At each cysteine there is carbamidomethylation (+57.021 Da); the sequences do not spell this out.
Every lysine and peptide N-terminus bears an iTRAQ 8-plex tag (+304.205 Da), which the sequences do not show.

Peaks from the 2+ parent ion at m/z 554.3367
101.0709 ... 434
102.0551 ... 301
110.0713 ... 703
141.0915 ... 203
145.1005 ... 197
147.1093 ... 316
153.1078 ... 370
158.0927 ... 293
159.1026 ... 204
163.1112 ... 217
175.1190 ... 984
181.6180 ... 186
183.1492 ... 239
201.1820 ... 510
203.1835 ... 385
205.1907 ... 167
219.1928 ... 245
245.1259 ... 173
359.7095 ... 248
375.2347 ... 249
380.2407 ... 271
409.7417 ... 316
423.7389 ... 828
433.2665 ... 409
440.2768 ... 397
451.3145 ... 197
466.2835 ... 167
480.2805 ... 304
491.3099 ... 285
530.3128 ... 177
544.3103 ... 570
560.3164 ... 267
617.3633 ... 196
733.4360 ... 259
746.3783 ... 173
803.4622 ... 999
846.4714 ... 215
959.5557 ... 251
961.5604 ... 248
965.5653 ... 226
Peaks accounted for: y1 175.1190, y3 375.2347, y5 617.3633, b2 491.3099, b4 733.4360, y1-NH3 158.0927, y2-NH3 245.1259, immonium E 102.0551
Candidate: SVIELSR, probability 80%

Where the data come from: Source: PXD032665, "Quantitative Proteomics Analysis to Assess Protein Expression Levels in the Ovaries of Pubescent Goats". The biological source of the sample is Capra hircus. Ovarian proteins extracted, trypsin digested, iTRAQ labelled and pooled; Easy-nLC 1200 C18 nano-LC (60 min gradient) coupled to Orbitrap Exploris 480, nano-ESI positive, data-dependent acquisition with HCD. Sample conditions: strain: Anhui white goat; material: ovary; itraq mix: prepubertal and pubertal ovaries. The peptides come from proteins digested with trypsin.